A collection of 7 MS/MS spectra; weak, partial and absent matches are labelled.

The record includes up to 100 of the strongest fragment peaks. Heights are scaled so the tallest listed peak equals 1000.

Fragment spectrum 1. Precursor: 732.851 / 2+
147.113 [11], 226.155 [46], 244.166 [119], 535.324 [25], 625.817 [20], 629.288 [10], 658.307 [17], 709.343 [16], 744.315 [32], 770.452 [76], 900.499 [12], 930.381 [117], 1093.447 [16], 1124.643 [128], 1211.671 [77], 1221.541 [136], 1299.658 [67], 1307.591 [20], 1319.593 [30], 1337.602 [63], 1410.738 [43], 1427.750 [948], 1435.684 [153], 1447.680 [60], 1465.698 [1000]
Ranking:
1. LRDEDDADYKPK - 90%
Fragment matches: 147.113 y1+, 226.155 y2-H2O+, 244.166 y2+, 535.324 y4+, 629.288 b5+, 744.315 b6+, 930.381 b8+, 1093.447 b9+, 1221.541 b10+

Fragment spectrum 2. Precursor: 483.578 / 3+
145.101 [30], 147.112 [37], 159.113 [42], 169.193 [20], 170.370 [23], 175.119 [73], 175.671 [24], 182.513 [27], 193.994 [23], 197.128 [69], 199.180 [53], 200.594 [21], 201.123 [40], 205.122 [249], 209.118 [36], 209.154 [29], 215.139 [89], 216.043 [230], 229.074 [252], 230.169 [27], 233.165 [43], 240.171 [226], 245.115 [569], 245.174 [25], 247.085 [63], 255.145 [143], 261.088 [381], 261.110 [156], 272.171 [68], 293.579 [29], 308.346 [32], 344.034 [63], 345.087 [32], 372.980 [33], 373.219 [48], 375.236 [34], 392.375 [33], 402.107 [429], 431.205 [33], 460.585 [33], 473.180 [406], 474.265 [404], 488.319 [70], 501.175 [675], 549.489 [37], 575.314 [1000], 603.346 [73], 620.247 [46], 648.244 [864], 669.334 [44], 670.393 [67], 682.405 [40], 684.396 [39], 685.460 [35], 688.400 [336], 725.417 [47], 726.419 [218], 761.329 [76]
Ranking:
1. LSSLSSLGDSTPER - 65%
Fragment matches: 175.119 y1+, 201.123 b2+, 575.314 b6+, 688.400 b7+, 761.329 y7+

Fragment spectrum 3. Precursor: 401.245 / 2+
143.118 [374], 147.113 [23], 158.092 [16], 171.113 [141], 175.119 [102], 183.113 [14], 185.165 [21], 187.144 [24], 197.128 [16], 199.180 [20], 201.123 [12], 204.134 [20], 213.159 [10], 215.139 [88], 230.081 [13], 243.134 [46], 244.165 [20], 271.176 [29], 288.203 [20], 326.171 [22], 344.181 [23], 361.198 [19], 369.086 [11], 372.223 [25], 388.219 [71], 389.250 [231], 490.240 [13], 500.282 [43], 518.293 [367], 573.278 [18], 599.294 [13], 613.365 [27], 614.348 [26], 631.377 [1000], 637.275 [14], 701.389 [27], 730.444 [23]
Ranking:
1. AVLETIR - 99%
Fragment matches: 143.118 a2+, 158.092 y1-NH3+, 171.113 b2+, 175.119 y1+, 185.165 int(VL-CO), 187.144 int(TI-CO), 197.128 int(TI-H2O), 213.159 int(VL), 215.139 int(TI), 243.134 int(LE), 271.176 y2-NH3+, 288.203 y2+, 326.171 int(LET-H2O), 344.181 int(LET), 372.223 y3-NH3+, 389.250 y3+, 500.282 y4-H2O+, 518.293 y4+, 613.365 y5-H2O+, 614.348 y5-NH3+, 631.377 y5+, 730.444 y6+

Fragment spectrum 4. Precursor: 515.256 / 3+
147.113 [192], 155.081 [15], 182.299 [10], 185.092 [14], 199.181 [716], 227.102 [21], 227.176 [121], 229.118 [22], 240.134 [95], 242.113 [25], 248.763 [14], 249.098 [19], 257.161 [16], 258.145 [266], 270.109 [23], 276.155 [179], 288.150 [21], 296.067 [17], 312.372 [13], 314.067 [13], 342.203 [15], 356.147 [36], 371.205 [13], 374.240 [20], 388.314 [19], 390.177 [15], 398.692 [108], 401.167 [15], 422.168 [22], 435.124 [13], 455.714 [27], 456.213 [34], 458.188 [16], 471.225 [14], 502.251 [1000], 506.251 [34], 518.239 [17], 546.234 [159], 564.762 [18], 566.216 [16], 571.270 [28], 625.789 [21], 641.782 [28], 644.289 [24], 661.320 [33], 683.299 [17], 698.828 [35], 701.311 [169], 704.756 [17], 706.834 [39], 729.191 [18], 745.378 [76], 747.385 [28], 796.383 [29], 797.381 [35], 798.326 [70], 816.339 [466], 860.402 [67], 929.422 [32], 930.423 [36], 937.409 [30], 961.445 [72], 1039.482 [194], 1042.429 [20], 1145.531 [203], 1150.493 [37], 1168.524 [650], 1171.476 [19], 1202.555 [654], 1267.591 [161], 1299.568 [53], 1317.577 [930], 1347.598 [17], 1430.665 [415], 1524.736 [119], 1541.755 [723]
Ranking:
1. LLDGPSTDKDPEEK - 99%
Fragment matches: 147.113 y1+, 155.081 int(GP), 185.092 int(PS), 199.181 a2+, 227.102 int(PE), 227.176 b2+, 229.118 int(LD), 242.113 int(GPS), 258.145 y2-H2O+, 270.109 int(DGP), 276.155 y2+, 342.203 b3+, 356.147 int(PEE), 401.167 int(PSTD), 502.251 y4+, 564.762 y10-NH3++, 644.289 int(PSTDKD), 706.834 y13-H2O++, 745.378 y6+, 860.402 y7+, 961.445 y8+, 1145.531 y10+, 1202.555 y11+, 1299.568 y12-H2O+, 1317.577 y12+, 1430.665 y13+

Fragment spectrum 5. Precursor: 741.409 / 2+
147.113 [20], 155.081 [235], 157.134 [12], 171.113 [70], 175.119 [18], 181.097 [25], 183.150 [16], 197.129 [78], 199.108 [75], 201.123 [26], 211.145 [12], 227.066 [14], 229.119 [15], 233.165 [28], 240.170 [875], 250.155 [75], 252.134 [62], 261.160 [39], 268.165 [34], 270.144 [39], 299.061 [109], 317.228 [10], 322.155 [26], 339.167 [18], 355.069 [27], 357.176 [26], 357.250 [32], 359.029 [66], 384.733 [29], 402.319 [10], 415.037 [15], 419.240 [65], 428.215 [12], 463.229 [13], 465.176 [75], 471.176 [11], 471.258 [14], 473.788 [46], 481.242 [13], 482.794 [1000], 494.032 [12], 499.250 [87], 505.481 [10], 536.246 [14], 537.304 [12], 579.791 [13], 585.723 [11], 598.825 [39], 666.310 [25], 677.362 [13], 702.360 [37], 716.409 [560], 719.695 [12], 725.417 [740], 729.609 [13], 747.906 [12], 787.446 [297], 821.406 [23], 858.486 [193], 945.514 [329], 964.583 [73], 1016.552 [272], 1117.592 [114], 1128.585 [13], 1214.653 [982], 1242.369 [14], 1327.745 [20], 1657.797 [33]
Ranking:
1. GPLPTASAAPSLPFR - 99%
Fragment matches: 155.081 b2+, 171.113 int(PT-CO), 175.119 y1+, 181.097 int(PT-H2O), 183.150 int(PL-CO), 199.108 int(PT), 201.123 int(SL), 211.145 int(PL), 240.170 a3+, 250.155 b3-H2O+, 252.134 int(PTA-H2O), 268.165 b3+, 270.144 int(PTA), 357.176 int(PTAS), 419.240 y3+, 428.215 int(PTASA), 499.250 int(PTASAA), 537.304 b6+, 598.825 y12-H2O++, 677.362 b8-H2O+, 716.409 y6+, 787.446 y7+, 858.486 y8+, 945.514 y9+, 1016.552 y10+, 1117.592 y11+, 1214.653 y12+, 1327.745 y13+

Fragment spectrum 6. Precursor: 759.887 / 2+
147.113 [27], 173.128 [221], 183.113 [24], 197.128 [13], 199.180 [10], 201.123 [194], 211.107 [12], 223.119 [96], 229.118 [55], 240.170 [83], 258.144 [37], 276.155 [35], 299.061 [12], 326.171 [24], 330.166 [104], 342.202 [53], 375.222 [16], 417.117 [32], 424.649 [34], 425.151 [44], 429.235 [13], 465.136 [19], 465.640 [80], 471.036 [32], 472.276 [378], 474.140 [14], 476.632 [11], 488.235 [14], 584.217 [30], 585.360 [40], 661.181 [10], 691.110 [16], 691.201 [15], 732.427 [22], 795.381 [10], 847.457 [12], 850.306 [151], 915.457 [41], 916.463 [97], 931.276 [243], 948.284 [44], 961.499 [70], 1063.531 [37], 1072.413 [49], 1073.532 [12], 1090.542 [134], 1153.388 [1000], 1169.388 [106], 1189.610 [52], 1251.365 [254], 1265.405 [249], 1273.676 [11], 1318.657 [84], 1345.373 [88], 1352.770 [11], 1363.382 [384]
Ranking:
1. SIEVENDFLPVEK - 99%
Fragment matches: 147.113 y1+, 173.128 a2+, 183.113 b2-H2O+, 201.123 b2+, 258.144 y2-H2O+, 276.155 y2+, 326.171 int(PVE), 330.166 b3+, 342.202 int(IEV), 375.222 y3+, 429.235 b4+, 472.276 y4+, 585.360 y5+, 732.427 y6+, 847.457 y7+, 961.499 y8+, 1090.542 y9+, 1189.610 y10+, 1318.657 y11+

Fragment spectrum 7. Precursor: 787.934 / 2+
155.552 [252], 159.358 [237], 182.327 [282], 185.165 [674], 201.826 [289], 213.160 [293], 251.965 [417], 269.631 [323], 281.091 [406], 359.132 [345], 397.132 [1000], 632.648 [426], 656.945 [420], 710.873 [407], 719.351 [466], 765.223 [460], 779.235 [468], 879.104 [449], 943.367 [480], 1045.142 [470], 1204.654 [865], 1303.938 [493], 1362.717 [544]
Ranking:
1. VLSASSVLVDAEGTVK - 60%
Fragment matches: 185.165 a2+, 213.160 b2+, 719.351 y7+, 1204.654 y12+, 1362.717 y14+

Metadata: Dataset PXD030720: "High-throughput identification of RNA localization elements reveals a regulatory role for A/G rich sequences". Sample species: Mus musculus. Enzymatic digestion was performed using trypsin. Which instrument? Q Exactive HF. These are deconvoluted peaks, so an ion of higher charge, the precursor included, can appear at its 1+ m/z.